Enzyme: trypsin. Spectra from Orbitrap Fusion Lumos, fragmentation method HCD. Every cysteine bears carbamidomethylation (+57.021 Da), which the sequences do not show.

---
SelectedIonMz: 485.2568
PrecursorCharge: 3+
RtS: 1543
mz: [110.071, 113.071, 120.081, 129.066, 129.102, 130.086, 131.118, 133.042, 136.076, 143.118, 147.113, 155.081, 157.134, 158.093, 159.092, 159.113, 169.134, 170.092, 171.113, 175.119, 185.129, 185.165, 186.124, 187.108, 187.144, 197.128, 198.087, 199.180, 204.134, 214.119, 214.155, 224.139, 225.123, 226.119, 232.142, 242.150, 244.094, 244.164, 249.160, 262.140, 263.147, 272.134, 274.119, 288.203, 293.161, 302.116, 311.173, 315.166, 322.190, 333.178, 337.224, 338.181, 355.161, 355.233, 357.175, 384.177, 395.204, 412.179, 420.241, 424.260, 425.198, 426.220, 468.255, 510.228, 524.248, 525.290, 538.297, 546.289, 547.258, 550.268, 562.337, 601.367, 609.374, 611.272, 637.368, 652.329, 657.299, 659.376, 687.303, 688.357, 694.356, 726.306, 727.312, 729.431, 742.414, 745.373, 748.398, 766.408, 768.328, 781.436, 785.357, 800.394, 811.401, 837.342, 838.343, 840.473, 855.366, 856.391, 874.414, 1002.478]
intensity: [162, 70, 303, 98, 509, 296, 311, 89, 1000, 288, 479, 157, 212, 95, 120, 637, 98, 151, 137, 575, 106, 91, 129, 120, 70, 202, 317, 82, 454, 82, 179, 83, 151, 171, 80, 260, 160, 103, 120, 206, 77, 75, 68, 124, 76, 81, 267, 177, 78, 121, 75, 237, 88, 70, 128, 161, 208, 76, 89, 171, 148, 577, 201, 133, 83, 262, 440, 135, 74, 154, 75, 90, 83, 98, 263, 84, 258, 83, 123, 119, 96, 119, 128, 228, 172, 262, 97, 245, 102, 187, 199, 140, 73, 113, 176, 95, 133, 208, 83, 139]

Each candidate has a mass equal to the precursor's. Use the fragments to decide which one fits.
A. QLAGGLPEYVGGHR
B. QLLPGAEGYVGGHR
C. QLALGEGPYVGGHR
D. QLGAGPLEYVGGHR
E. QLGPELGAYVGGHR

B, which is QLLPGAEGYVGGHR.

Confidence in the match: secure
Peak identities: imm. H (110.07); imm. Y (136.08); y1-NH3 (158.09); y1 (175.12); int. VGG (214.12); a2 (214.16); b2-H2O (224.14); b2-NH3 (225.12); int. PGA (226.12); b2 (242.15); y5^2 (263.15); b3-H2O (337.22); int. PGAE (355.16); b3 (355.23); y4 (426.22); y5 (525.29); y11^2 (550.27); b6-H2O (562.34); y6 (688.36); y7 (745.37); b8-H2O (748.40); b8 (766.41); y8 (874.41); y10 (1002.48)